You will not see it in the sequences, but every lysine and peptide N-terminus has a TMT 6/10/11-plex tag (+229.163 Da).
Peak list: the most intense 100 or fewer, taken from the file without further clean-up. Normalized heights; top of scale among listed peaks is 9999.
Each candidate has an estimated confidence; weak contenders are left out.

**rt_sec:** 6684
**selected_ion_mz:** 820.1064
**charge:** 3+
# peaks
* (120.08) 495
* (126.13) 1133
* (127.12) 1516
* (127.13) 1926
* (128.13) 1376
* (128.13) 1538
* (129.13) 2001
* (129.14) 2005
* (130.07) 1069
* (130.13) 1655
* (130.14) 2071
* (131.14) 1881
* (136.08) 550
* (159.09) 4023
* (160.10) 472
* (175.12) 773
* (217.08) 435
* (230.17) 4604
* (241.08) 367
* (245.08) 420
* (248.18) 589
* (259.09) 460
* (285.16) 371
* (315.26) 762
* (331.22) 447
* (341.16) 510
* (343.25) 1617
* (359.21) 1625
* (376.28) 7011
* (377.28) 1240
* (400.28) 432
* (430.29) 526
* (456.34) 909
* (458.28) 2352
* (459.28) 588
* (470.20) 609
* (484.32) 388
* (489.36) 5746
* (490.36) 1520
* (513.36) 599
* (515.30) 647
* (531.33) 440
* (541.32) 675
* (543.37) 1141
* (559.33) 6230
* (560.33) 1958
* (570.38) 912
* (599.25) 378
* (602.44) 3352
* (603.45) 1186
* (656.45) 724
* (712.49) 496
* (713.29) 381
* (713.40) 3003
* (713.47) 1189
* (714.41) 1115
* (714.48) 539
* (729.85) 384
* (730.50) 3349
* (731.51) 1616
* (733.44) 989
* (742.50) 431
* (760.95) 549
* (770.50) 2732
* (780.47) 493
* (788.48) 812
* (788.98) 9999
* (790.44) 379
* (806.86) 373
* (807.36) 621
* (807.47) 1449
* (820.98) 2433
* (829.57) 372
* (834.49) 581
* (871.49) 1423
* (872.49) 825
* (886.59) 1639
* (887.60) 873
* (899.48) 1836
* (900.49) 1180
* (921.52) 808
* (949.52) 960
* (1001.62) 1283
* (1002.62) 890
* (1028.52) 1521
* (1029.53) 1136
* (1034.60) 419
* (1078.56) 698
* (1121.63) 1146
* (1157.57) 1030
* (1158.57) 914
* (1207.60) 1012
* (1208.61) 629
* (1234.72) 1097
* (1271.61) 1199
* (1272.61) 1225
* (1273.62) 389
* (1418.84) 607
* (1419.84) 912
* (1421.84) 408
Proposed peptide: EVTPGWEENWDGVQLIK (very strong, 99%)
Precursor mass error: +1.1 ppm
Intensity explained: 68%
Measured neutral mass: 2457.297 Da
Order not fixed by the main ion series: P4-G5
Peak assignments: 376.28: y1, 559.33: b3, 489.36: y2, 230.17: tag ion, 159.09: imm W, 602.44: y3, 730.50: y4, 713.40: b5, 458.28: b2, 130.14: reporter, 129.14: reporter, 129.13: reporter, 560.33: b3 13C, 127.13: reporter, 131.14: reporter, 899.48: b6, 130.13: reporter, 886.59: y6, 359.21: b1, 731.51: y4 13C, 128.13: reporter, 1028.52: b7, 490.36: y2 13C, 127.12: reporter, 871.49: a6, 128.13: reporter, 1001.62: y7, 377.28: y1 13C, 1272.61: b9 13C, 1271.61: b9, 713.47: y4-17, 603.45: y3 13C, 900.49: b6 13C, 1029.53: b7 13C, 126.13: reporter, 714.41: b5 13C, 1157.57: b8, 1158.57: b8 13C, 1002.62: y7 13C, 887.60: y6 13C, 872.49: a6 13C, 541.32: b3-18, 470.20: PGWE internal, 459.28: b2 13C, 714.48: y4-17 13C, 430.29: a2, 341.16: PGW internal, 712.49: y4-18, 160.10: imm W 13C, 259.09: EE internal, 331.22: a1, 531.33: a3, 1273.62: b9 13C2, 713.29: PGWEEN internal, 599.25: PGWEE internal, 829.57: y5, 285.16: GVQ internal, 241.08: EE-18 internal

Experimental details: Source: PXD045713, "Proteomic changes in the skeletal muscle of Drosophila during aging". The sample was taken from Drosophila melanogaster. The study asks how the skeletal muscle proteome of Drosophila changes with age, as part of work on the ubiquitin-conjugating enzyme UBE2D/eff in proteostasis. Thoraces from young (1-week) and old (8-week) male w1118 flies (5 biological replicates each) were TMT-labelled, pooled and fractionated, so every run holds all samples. The enzyme used for digestion was trypsin. For these measurements the instrument was Orbitrap Fusion and fragmentation was done by HCD.